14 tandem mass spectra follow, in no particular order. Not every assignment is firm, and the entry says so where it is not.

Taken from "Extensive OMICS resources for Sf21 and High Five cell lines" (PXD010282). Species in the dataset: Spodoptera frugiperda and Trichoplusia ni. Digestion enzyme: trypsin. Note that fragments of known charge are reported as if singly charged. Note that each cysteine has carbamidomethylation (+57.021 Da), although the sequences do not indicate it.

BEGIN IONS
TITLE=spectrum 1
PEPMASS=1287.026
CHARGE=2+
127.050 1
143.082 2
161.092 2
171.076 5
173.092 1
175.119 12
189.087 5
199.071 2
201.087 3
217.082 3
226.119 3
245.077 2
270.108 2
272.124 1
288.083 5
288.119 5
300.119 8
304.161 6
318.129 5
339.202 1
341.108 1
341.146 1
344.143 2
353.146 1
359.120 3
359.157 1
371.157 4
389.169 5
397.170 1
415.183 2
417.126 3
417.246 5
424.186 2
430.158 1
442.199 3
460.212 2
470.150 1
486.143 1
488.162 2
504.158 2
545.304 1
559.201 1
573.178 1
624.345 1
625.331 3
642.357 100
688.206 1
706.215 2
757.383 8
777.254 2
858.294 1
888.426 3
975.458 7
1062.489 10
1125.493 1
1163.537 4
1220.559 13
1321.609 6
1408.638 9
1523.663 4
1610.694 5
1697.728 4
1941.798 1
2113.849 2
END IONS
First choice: TSEAAN[+0.9840]GDESSDSTGTSSMDPQLER
Posterior probability: 95%
Other contenders: none
Chemical formula: C98H157N29O50S
Stretches of unproven order: T1-S2, N6-G7, D8-E9
Marked peaks: 642.36 y5+, 1220.56 y11+, 175.12 y1+, 1062.49 y9+, 1408.64 y13+, 300.12 b3-H2O+, 757.38 y6+, 975.46 y8+, 304.16 y2+, 1321.61 y12+, 389.17 b4+, 417.25 y3+, 318.13 b3+, 288.08 internal N[+0.9840]GD, 288.12 internal SEA, 189.09 b2+, 171.08 b2-H2O+, 1610.69 y15+, 1697.73 y16+, 371.16 b4-H2O+, 1163.54 y10+, 1523.66 y14+, 888.43 y7+, 625.33 y5-NH3+, 417.13 internal N[+0.9840]GDE, 359.12 internal AN[+0.9840]GD, 226.12 internal PQ, 217.08 internal SE, 201.09 internal EA, 161.09 a2+, 2113.85 y20+, 199.07 internal SE-H2O, 143.08 internal AA, 270.11 internal SEA-H2O, 245.08 internal DE, 341.15 internal DPQ, 545.30 y4+, 1941.80 y18+, 272.12 internal EAA, 339.20 internal PQL, 173.09 internal EA-CO, 624.35 y5-H2O+, 359.16 internal SEAA

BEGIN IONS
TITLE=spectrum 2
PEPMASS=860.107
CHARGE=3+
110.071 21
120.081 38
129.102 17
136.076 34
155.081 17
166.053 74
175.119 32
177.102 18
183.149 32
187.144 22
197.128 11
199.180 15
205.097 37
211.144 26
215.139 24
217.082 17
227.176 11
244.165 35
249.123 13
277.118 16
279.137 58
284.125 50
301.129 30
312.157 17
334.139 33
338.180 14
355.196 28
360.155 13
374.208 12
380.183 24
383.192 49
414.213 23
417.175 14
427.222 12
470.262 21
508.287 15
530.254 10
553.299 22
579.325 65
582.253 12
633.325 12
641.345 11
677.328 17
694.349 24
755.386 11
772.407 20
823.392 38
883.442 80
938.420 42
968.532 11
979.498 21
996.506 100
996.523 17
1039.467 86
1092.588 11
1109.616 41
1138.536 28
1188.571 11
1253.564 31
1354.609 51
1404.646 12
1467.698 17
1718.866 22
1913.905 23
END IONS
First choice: YHLLNNQLLITDVTDEDAGLYR at M+2
Posterior probability: 99%
Other contenders: none
Chemical formula: C114H178N30O38
Stretches of unproven order: Y1-H2, L4-N5, G19-L20
Marked peaks: 1039.47 y9+, 883.44 b7+, 579.33 y5+, 1354.61 y12+, 938.42 y8+, 1109.62 b9+, 823.39 y7+, 136.08 Y immonium, 175.12 y1+, 1253.56 y11+, 301.13 b2+, 1138.54 y10+, 215.14 internal IT, 694.35 y6+, 414.21 b3+, 187.14 internal IT-CO, 979.50 b8-NH3+, 110.07 H immonium, 996.52 b8+, 1467.70 y13+, 217.08 internal TD, 677.33 y6-NH3+, 508.29 y4+, 199.18 internal LL-CO, 338.18 y2+, 1092.59 b9-NH3+, 197.13 internal IT-H2O, 227.18 internal LL, 641.35 b5+, 755.39 b6+, 968.53 a8+

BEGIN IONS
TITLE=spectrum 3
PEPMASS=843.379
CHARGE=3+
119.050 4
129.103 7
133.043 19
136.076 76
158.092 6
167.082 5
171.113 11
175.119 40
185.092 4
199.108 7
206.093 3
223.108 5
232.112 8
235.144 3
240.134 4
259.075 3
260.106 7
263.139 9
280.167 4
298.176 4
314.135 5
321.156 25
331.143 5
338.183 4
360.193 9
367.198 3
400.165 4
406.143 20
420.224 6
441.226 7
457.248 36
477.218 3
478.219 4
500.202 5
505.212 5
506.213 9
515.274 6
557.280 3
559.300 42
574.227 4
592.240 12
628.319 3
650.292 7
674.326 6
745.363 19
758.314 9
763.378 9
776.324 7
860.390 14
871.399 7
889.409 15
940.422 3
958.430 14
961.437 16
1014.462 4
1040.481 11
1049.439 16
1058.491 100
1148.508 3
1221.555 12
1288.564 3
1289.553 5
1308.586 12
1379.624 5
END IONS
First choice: KDTSCPSICVASYPTDADTPWR at M+1
Posterior probability: 99%
Other contenders: none
Chemical formula: C107H163N29O38S2
Stretches of unproven order: K1-C5, P6-S7, T19-W21
Marked peaks: 1058.49 y9+, 136.08 Y immonium, 559.30 y4+, 175.12 y1+, 745.36 y6+, 133.04 C(cam) immonium, 1049.44 b9+, 961.44 y8+, 889.41 b8+, 860.39 y7+, 1308.59 y11+, 592.24 b5+, 1221.56 y10+, 1040.48 y9-H2O+, 171.11 internal VA, 758.31 b7-H2O+, 232.11 internal CV-CO, 441.23 y3-NH3+, 260.11 internal CV, 776.32 b7+, 871.40 b8-H2O+, 199.11 internal PT, 158.09 y1-NH3+, 674.33 y5+, 314.14 internal PTD, 1379.62 y12+, 167.08 internal PS-H2O, 331.14 internal CVA, 500.20 internal PTDAD, 1289.55 b12-NH3+, 280.17 internal PSI-H2O, 574.23 b5-H2O+, 185.09 internal PS, 298.18 internal PSI, 1288.56 b12-H2O+, 1148.51 b10+

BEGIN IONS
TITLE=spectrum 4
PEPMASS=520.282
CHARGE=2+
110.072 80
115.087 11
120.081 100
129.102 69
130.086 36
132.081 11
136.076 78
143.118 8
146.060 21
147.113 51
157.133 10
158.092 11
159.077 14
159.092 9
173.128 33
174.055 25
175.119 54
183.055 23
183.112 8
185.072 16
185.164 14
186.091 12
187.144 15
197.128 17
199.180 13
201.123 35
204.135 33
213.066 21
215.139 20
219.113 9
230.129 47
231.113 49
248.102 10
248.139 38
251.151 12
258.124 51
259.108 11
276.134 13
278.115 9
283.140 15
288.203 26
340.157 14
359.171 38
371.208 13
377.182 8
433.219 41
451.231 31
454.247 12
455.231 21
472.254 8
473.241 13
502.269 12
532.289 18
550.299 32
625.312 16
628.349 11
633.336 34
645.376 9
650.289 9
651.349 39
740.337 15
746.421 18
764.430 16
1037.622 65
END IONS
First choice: QFITVGW[+3.9949]GK
Posterior probability: 90%
Other contenders: none
Chemical formula: C49H74N12O13
Stretches of unproven order: Q1-F2, G6-W7
Marked peaks: 120.08 F immonium, 129.10 y1-H2O+, 147.11 y1+, 258.12 b2-H2O+, 433.22 y4-H2O+, 651.35 y6+, 248.14 a2+, 130.09 y1-NH3+, 633.34 y6-H2O+, 204.14 y2+, 550.30 y5+, 451.23 y4+, 746.42 y7-H2O+, 764.43 y7+, 276.13 b2+, 473.24 b4-NH3+, 371.21 b3-H2O+, 259.11 b2-NH3+, 628.35 b6-H2O+, 159.09 W immonium, 377.18 y3-NH3+, 472.25 b4-H2O+

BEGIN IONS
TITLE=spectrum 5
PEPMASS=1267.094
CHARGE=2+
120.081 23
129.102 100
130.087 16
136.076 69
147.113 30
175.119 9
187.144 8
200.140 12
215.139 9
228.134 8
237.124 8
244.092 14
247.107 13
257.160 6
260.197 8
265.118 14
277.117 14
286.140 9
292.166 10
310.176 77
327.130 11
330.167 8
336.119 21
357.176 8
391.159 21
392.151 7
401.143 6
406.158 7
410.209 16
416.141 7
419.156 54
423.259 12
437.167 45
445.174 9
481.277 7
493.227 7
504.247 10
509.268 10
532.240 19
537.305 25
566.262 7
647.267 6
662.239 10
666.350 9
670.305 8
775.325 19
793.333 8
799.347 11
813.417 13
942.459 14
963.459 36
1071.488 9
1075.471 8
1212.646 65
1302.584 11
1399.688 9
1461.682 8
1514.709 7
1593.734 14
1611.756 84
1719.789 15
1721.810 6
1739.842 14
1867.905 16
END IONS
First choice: GDYTIDGAKPDNTIEEFENIYK at M+1
Posterior probability: 99%
Other contenders: none
Chemical formula: C112H166N26O41
Stretches of unproven order: G1-Y3, I5-D6, G7-A8, N12-I14
Marked peaks: 129.10 y1-H2O+, 1611.76 y13+, 310.18 y2+, 136.08 Y immonium, 419.16 b4-H2O+, 437.17 b4+, 147.11 y1+, 537.31 y4+, 120.08 F immonium, 336.12 b3+, 391.16 internal FEN, 532.24 b5-H2O+, 775.33 b8-H2O+, 1867.91 y16+, 130.09 y1-NH3+, 1719.79 b16+, 265.12 internal YT, 1739.84 y14+, 942.46 y7+, 277.12 internal EF, 1593.73 y13-H2O+, 244.09 internal EN, 247.11 internal YT-H2O, 813.42 y6+, 200.14 internal AK, 423.26 y3+, 327.13 internal PDN, 292.17 y2-H2O+, 504.25 internal FENI, 666.35 y5+, 215.14 internal TI, 1071.49 y8+, 286.14 internal IDG, 1399.69 y11+, 670.31 internal PDNTIE, 237.12 internal YT-CO, 330.17 internal TID, 793.33 b8+, 187.14 internal TI-CO, 228.13 internal NI, 357.18 internal ENI, 1461.68 b14+, 406.16 internal EEF, 1514.71 y12+, 493.23 internal DYTI, 647.27 b6-H2O+, 1721.81 y14-H2O+, 257.16 internal GAK

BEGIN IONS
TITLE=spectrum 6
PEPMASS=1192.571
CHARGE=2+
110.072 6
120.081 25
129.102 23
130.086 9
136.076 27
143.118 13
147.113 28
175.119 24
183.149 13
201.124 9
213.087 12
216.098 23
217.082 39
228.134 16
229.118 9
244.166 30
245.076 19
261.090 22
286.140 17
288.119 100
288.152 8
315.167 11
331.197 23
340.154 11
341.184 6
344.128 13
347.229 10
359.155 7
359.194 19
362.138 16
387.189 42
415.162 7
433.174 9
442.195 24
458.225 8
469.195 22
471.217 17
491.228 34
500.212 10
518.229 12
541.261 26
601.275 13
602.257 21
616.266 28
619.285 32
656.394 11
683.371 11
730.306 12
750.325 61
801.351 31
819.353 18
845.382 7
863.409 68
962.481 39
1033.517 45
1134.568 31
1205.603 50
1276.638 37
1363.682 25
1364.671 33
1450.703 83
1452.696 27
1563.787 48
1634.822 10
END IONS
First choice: TDAVMETAISSAATAVLMQCSPK at M+2
Posterior probability: 99%
Other contenders: none
Chemical formula: C98H168N26O36S3
Stretches of unproven order: T1-D2, E6-T7
Marked peaks: 288.12 b3+, 1450.70 y14+, 863.41 y7+, 750.33 y6+, 1205.60 y11+, 1563.79 y15+, 1033.52 y9+, 387.19 b4+, 962.48 y8+, 217.08 b2+, 1276.64 y12+, 491.23 y4+, 619.29 y5+, 1134.57 y10+, 801.35 b8-H2O+, 244.17 y2+, 147.11 y1+, 1363.68 y13+, 331.20 y3+, 129.10 y1-H2O+, 261.09 internal ME, 602.26 y5-NH3+, 359.19 a4+, 819.35 b8+, 286.14 internal DAV, 362.14 internal MET, 601.28 y5-H2O+, 344.13 internal MET-H2O, 730.31 b7-H2O+, 518.23 b5+, 315.17 internal AATA, 1634.82 y16+, 201.12 internal IS, 130.09 y1-NH3+, 433.17 internal META

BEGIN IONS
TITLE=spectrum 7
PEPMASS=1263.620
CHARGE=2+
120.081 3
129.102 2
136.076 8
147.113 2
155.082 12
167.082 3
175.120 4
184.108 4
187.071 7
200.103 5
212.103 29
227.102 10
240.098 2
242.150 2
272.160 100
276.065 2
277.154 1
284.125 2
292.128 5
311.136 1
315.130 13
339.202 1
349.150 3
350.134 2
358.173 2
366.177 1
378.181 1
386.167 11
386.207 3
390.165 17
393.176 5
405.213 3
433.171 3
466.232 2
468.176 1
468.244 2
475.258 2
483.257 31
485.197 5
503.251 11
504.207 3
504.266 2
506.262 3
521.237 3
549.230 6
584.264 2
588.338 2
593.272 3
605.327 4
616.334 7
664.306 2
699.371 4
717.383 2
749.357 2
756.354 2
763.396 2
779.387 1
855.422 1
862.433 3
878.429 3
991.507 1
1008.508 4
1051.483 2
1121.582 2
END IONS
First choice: GEQAYPEYLITYQIVSGEPNPGV at M+2
Posterior probability: 90%
Other contenders: none
Chemical formula: C115H170N26O38
Stretches of unproven order: G1-E2, P6-L9, I10-I14, S16-E18, P21-V23
Marked peaks: 272.16 y3+, 483.26 y5+, 212.10 internal PN, 390.17 internal YPE, 315.13 b3+, 155.08 internal PG, 503.25 internal PEYL, 386.17 b4+, 227.10 internal PE, 136.08 Y immonium, 187.07 b2+, 616.33 internal PEYLI, 549.23 b5+, 292.13 internal YQ, 393.18 internal TYQ, 200.10 internal QA, 184.11 internal PN-CO, 506.26 internal ITYQ, 405.21 internal YQI, 521.24 a5+, 386.21 y4+, 756.35 y8+, 717.38 internal PEYLIT, 358.17 a4+, 242.15 internal QI, 284.13 internal GEP, 1051.48 b9+, 466.23 y5-NH3+, 855.42 y9+, 277.15 internal YL, 366.18 internal PNPG

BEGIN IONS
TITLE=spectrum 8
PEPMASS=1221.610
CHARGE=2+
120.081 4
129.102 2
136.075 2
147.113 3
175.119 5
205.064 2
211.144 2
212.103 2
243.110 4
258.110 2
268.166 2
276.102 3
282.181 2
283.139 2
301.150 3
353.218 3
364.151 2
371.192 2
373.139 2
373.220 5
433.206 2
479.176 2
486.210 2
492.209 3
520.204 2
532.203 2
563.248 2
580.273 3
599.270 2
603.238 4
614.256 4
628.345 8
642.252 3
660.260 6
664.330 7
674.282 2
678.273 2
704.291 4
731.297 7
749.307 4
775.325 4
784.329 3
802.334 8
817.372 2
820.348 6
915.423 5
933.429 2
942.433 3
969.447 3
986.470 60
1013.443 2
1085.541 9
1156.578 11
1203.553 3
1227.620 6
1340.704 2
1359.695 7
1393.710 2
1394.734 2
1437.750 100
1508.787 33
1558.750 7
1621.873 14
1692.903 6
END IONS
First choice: AGATFDDAALAPLAAVPCTPSAPTR at M+1
Posterior probability: 99%
Other contenders: none
Chemical formula: C106H169N29O35S
Stretches of unproven order: A1-T4, F5-D6, P17-T19, P20-A22, P23-T24
Marked peaks: 1437.75 y14+, 986.47 y9+, 1508.79 y15+, 1621.87 y16+, 1156.58 y11+, 1085.54 y10+, 628.35 y6+, 802.33 b9-H2O+, 731.30 b8-H2O+, 1692.90 y17+, 1227.62 y12+, 660.26 b7-H2O+, 820.35 b9+, 915.42 b10-H2O+, 175.12 y1+, 373.22 y3+, 749.31 b8+, 120.08 F immonium, 614.26 internal PCTPSA, 969.45 y9-NH3+, 301.15 b4+, 353.22 internal ALAP, 283.14 b4-H2O+, 678.27 b7+, 258.11 internal DAA, 479.18 internal TFDD, 563.25 b6+, 364.15 internal TFD, 933.43 b10+, 282.18 internal LAP, 268.17 internal AVP, 211.14 internal PL, 1340.70 y13+, 371.19 internal DAAL

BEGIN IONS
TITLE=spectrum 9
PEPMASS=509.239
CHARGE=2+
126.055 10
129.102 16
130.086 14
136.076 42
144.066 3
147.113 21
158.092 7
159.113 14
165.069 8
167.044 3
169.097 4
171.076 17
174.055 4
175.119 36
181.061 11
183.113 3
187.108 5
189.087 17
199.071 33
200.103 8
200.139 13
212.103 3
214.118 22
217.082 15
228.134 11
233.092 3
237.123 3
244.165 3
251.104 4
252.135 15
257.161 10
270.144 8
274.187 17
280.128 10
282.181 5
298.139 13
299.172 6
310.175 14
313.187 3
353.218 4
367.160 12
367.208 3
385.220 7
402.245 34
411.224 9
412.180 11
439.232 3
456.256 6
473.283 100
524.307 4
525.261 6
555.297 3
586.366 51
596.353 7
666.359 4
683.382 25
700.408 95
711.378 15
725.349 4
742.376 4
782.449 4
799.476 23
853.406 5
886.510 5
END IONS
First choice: M[+15.9949]QW[+31.9898]LTYK
Posterior probability: 40%
Other contenders: anything else 60%
Marked peaks: 136.08 Y immonium, 147.11 y1+, 129.10 y1-H2O+, 130.09 y1-NH3+, 310.18 y2+, 411.22 y3+, 853.41 y6-NH3+, 524.31 y4+, 725.35 y5-NH3+, 742.38 y5+, 212.10 b2-CH4SO+

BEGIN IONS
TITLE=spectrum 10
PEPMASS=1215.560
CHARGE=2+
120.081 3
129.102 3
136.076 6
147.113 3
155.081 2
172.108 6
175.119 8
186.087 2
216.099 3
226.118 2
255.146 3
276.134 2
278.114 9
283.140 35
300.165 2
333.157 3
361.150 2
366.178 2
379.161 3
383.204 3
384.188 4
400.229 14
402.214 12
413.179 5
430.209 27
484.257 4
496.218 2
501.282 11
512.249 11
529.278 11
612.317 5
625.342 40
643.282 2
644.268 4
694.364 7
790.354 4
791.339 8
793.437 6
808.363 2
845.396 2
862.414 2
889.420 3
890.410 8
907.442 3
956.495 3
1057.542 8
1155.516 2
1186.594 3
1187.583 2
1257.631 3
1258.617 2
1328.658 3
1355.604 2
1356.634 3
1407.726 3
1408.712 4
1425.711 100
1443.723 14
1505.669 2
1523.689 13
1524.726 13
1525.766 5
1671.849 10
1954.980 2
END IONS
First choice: YNTPGQFVPAAETYVS[+79.9663]PQPQR
Posterior probability: 99%
Other contenders: none
Chemical formula: C106H157N28O36P
Stretches of unproven order: Y1-N2, P4-F7, P9-A10, A11-E12, T13-S16, P17-Q18, P19-Q20
Marked peaks: 1425.71 y13-H3PO4+, 625.34 y5+, 283.14 internal PGQ, 430.21 internal PGQF, 400.23 y3+, 1523.69 y13+, 529.28 internal PGQFV, 1671.85 y15-H3PO4+, 278.11 b2+, 890.41 b8-NH3+, 175.12 y1+, 791.34 b7-NH3+, 1057.54 y9-H3PO4+, 694.36 y6-H3PO4+, 136.08 Y immonium, 793.44 y7-H3PO4+, 384.19 internal TPGQ, 790.35 b7-H2O+, 644.27 b6-NH3+, 379.16 b3+, 1186.59 y10-H3PO4+, 333.16 internal GQF, 889.42 b8-H2O+, 1328.66 y12-H3PO4+, 216.10 internal NT, 1257.63 y11-H3PO4+, 383.20 y3-NH3+, 956.50 y8-H3PO4+, 120.08 F immonium, 643.28 b6-H2O+, 808.36 b7+, 1155.52 y9+, 1505.67 y13-H2O+, 276.13 internal QF, 155.08 internal PG, 186.09 internal GQ, 226.12 internal PQ, 361.15 b3-H2O+, 1355.60 y11+

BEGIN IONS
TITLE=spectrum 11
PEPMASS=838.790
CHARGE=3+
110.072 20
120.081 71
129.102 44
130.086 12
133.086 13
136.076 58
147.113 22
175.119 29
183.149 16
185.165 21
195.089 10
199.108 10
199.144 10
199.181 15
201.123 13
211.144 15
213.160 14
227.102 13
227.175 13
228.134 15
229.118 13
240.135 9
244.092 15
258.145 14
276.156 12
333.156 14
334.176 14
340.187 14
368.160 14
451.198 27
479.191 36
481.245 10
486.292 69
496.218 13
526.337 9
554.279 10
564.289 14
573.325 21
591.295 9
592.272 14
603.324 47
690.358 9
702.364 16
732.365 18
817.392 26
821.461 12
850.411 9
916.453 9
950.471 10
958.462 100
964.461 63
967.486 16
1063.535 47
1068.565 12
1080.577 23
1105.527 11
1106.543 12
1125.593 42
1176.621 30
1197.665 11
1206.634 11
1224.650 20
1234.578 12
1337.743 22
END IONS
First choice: KLNGILDQGEGVLIVFDESPLEK at M+1
Posterior probability: 99%
Other contenders: none
Chemical formula: C113H185N27O37
Stretches of unproven order: K1-I5, L6-E10, P20-L21
Marked peaks: 120.08 F immonium, 486.29 y4+, 964.46 y8+, 1063.54 y9+, 129.10 y1-H2O+, 1125.59 b11+, 1176.62 y10+, 817.39 y7+, 147.11 y1+, 1337.74 b13+, 573.33 y5+, 1224.65 b12+, 702.36 y6+, 244.09 internal GEG, 340.19 internal PLE, 258.15 y2-H2O+, 130.09 y1-NH3+, 1068.57 b10+, 276.16 y2+, 1206.63 b12-H2O+, 526.34 b5+

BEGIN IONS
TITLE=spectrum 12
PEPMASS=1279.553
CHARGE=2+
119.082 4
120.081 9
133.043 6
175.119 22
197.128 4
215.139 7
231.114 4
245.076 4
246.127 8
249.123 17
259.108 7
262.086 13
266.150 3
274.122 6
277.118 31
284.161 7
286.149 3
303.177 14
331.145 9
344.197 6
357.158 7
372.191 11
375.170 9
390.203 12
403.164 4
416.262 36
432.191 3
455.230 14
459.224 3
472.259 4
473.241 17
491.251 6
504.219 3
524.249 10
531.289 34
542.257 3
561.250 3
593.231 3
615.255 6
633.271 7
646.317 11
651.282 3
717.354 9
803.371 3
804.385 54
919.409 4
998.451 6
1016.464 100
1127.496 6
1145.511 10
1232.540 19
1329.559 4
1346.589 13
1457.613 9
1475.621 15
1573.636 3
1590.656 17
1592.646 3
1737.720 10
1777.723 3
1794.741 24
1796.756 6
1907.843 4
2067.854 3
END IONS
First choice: EFLTCLGFDENSEPDSADDIQR
Posterior probability: 75%
Other contenders: anything else 25%
Marked peaks: 1016.46 y9+, 804.39 y7+, 416.26 y3+, 531.29 y4+, 277.12 b2+, 1794.74 y16+, 175.12 y1+, 1232.54 y11+, 249.12 a2+, 473.24 b4-H2O+, 1590.66 y14+, 1475.62 y13+, 303.18 y2+, 1346.59 y12+, 262.09 internal TC, 390.20 b3+, 646.32 y5+, 372.19 b3-H2O+, 1145.51 y10+, 1737.72 y15+, 120.08 F immonium, 1457.61 y13-H2O+, 331.15 internal CLG, 717.35 y6+, 375.17 internal LTC, 246.13 internal CL-CO, 259.11 b2-H2O+, 215.14 internal LT, 633.27 b5-H2O+, 357.16 internal LTC-H2O, 274.12 internal CL, 491.25 b4+, 998.45 y9-H2O+, 1127.50 y10-H2O+, 133.04 C(cam) immonium, 197.13 internal LT-H2O, 1329.56 y12-NH3+, 919.41 y8+, 1907.84 y17+, 245.08 internal DE, 651.28 b5+, 1777.72 y16-NH3+, 2067.85 y18+, 286.15 y2-NH3+, 1573.64 y14-NH3+, 432.19 internal TCLG, 803.37 b7-H2O+

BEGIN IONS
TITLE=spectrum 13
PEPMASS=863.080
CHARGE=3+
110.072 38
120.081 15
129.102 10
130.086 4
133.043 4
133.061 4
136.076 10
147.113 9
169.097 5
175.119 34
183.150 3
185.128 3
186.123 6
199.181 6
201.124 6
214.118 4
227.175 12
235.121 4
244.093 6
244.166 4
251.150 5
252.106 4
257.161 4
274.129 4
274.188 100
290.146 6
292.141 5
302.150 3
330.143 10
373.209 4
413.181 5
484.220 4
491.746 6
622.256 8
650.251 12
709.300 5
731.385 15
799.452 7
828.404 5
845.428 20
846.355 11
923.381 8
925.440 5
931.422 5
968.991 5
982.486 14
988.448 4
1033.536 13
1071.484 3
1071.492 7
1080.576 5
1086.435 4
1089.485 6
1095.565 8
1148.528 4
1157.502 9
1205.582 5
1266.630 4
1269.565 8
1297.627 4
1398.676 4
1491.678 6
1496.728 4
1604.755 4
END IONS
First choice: DQDGPHPALGTVTSDLHNGWVDVR at M+1
Posterior probability: 99%
Other contenders: none
Chemical formula: C111H168N34O38
Stretches of unproven order: D1-Q2, D3-H6, P7-L9, S14-D15, G19-D22
Marked peaks: 274.19 y2+, 110.07 H immonium, 175.12 y1+, 845.43 y7+, 731.39 y6+, 982.49 y8+, 650.25 b6+, 622.26 a6+, 1095.57 y9+, 201.12 internal TV, 1089.49 b11+, 244.09 b2+, 491.75 y8++, 1491.68 b15+, 828.40 y15++, 251.15 internal LH, 931.42 b9+, 292.14 internal GPH, 968.99 y18++, 169.10 internal PA, 257.16 y2-NH3+, 1297.63 y11+, 988.45 b10+, 1604.76 b16+, 1148.53 b22-NH3++, 1398.68 y12+, 185.13 internal AL, 1071.48 b11-H2O+

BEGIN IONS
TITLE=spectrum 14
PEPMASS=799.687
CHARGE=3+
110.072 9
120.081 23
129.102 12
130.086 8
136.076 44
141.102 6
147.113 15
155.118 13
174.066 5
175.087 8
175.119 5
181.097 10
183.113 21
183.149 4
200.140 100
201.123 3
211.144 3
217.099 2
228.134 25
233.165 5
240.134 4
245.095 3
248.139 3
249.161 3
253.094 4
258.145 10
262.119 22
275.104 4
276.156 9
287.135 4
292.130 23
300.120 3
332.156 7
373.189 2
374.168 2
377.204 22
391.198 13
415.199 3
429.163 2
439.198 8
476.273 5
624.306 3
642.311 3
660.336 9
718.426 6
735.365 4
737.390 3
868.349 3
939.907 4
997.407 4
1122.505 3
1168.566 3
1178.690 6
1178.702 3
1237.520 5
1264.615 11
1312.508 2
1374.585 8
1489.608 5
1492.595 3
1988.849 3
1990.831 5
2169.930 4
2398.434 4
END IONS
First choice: NLYQFLEDHDEEEGW[+15.9949]VTEK
Posterior probability: 70%
Other contenders: anything else 30%
Marked peaks: 200.14 a2+, 136.08 Y immonium, 228.13 b2+, 120.08 F immonium, 292.13 internal YQ, 377.20 y3+, 183.11 internal VT-H2O, 147.11 y1+, 391.20 b3+, 129.10 y1-H2O+, 258.15 y2-H2O+, 110.07 H immonium, 660.34 y5-H2O+, 276.16 y2+, 130.09 y1-NH3+, 1374.59 y11+, 439.20 internal YQF, 1237.52 y10+, 1489.61 y12+, 476.27 y4+, 253.09 internal DH, 939.91 y15++, 2169.93 y17+, 735.37 y6+, 1122.51 y9+, 1988.85 y16-H2O+, 201.12 internal VT, 374.17 b3-NH3+, 373.19 b3-H2O+